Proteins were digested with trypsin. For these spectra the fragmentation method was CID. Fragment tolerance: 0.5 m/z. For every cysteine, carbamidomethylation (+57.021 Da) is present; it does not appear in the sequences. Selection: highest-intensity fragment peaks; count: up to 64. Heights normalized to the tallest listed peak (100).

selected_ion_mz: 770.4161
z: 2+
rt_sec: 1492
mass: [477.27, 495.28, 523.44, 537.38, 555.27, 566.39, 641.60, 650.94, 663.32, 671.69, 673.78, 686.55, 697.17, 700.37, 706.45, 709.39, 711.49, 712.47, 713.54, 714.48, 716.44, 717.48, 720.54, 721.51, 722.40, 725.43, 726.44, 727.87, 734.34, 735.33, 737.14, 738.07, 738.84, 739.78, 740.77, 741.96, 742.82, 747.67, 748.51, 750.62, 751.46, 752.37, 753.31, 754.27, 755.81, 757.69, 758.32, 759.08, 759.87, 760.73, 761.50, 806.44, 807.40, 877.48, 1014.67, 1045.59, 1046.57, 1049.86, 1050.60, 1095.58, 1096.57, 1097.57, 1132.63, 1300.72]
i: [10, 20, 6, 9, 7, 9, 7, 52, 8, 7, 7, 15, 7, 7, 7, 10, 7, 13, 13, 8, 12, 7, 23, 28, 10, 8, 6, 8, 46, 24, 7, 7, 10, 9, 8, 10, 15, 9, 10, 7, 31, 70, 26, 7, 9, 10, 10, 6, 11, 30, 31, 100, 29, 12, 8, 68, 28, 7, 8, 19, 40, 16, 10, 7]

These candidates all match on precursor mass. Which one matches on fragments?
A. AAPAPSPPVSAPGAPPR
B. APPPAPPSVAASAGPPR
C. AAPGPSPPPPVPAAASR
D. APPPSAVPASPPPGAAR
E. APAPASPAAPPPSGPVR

Choose E, APAPASPAAPPPSGPVR. Count the b and y ions that match: 9 for A, 3 for B, 4 for C, 4 for D and 13 for E.

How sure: 99%
Peaks accounted for: 709.39 (y(7)), 806.44 (y(8)), 877.48 (y(9)), 1045.59 (y(11)), 523.44 (y(11)(2+)), 1132.63 (y(12)), 1300.72 (y(14)), 650.94 (y(14)(2+)), 686.55 (y(15)(2+)), 495.28 (b(6)), 663.32 (b(8)), 734.34 (b(9)), 477.27 (b(6)-18), 716.44 (b(9)-18), 706.45 (a(9)), 761.50 (parent-18(2+)), 717.48 (b(9)-18+i), 735.33 (b(9)+i), 807.40 (y(8)+i), 1046.57 (y(11)+i)